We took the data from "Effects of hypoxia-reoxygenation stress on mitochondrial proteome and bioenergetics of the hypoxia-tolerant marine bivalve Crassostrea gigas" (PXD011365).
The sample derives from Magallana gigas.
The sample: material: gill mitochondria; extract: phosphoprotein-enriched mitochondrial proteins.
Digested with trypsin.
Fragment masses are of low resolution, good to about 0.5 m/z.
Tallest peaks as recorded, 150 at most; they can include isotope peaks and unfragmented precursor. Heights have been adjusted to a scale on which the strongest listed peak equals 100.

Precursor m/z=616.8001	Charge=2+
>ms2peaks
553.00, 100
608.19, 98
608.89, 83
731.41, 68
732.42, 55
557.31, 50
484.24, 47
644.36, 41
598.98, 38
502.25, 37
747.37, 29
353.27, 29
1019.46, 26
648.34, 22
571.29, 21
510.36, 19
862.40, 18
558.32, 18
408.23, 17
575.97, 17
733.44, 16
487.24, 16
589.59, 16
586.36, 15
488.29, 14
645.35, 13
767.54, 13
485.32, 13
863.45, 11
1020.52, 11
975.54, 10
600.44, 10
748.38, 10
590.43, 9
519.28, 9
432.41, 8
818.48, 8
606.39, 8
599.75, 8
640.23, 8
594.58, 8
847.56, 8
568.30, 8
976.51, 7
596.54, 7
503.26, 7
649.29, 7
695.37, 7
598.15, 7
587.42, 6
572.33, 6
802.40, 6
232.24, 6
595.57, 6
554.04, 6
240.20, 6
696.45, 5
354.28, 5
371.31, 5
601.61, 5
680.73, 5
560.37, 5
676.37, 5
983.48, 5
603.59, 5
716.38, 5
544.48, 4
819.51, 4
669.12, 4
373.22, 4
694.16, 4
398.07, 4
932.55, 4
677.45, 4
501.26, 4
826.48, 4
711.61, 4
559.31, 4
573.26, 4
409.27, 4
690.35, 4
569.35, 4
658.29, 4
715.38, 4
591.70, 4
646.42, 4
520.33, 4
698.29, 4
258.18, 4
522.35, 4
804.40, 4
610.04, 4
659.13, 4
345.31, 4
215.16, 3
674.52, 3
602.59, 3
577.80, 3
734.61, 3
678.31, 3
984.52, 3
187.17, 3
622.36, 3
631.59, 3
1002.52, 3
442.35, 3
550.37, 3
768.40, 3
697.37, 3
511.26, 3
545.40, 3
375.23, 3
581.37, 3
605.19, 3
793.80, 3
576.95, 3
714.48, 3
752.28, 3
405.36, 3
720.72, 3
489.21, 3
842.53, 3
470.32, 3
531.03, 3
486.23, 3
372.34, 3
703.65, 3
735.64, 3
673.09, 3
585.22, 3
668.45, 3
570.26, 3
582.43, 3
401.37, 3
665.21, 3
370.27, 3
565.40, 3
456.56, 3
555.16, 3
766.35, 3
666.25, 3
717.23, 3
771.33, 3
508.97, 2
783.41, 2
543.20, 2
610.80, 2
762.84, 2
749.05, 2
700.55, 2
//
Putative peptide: EQLMSSPDLGR [secure, 99%]
Modifications: none
Elemental formula: C50H85N15O19S
Explained intensity: 36%
Peak labels: [(215.16, "y2-NH3"), (232.24, "y2"), (240.20, "b2-H2O"), (258.18, "b2"), (345.31, "y3"), (353.27, "b3-H2O"), (484.24, "b4-H2O"), (502.25, "b4"), (503.26, "b4 isotope"), (557.31, "y5"), (558.32, "y5 isotope"), (571.29, "b5-H2O"), (608.19, "parent-H2O^2+"), (644.36, "y6"), (645.35, "y6 isotope"), (648.34, "a6"), (658.29, "b6-H2O"), (676.37, "b6"), (731.41, "y7"), (862.40, "y8"), (863.45, "y8 isotope"), (975.54, "y9"), (976.51, "y9 isotope"), (983.48, "b9-H2O")]